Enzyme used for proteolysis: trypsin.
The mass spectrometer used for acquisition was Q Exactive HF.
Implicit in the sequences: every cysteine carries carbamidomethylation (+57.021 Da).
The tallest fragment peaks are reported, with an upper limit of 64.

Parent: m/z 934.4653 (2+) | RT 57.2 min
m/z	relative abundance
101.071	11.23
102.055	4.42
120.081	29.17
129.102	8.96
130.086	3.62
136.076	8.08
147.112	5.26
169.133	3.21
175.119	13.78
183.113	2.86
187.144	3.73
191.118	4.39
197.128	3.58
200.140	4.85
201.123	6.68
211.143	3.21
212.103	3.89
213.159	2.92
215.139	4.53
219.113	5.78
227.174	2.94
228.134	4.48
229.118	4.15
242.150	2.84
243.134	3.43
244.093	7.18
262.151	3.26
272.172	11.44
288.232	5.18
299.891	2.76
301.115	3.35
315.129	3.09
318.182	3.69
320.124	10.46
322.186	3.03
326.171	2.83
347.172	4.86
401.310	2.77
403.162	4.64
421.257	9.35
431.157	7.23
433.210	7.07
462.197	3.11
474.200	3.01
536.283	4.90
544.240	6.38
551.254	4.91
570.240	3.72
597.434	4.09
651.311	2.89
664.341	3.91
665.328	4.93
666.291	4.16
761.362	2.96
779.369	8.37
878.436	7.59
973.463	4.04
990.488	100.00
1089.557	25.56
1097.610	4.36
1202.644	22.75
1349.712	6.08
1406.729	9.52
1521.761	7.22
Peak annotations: 101.07 imm(Q) | 102.06 imm(E) | 120.08 imm(F) | 169.13 int. VP-CO | 175.12 y1 | 191.12 a2 | 197.13 int. VP | 201.12 int. VE-CO | 213.16 int. LV | 219.11 b2 | 229.12 int. VE | 244.09 int. QN(+0.98) | 301.12 int. QN(+0.98)G | 315.13 int. AQN(+0.98) | 318.18 int. GFL | 320.12 int. N(+0.98)GF | 322.19 y2 | 326.17 int. PVE | 347.17 b3 | 421.26 y3 | 433.21 int. N(+0.98)GFL | 462.20 b4 | 536.28 y4 | 570.24 int. PVEED | 665.33 y5 | 666.29 b6 | 761.36 b7-H2O | 779.37 b7 | 878.44 b8 | 973.46 y8-NH3 | 990.49 y8 | 1089.56 y9 | 1202.64 y10 | 1349.71 y11 | 1406.73 y12 | 1521.76 y13
Candidate sequences:
#1 FAQN(+0.98)GFLVPVEEDVFR, probability 0.99
Elemental formula: C87H126N20O26
Calculated monoisotopic mass: 1866.9152 Da
Error: +0.4 ppm
Matched intensity: 73%
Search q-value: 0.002
Observed mass: 1866.916 Da
Stretches of unproven order: F1-A2, P9-E11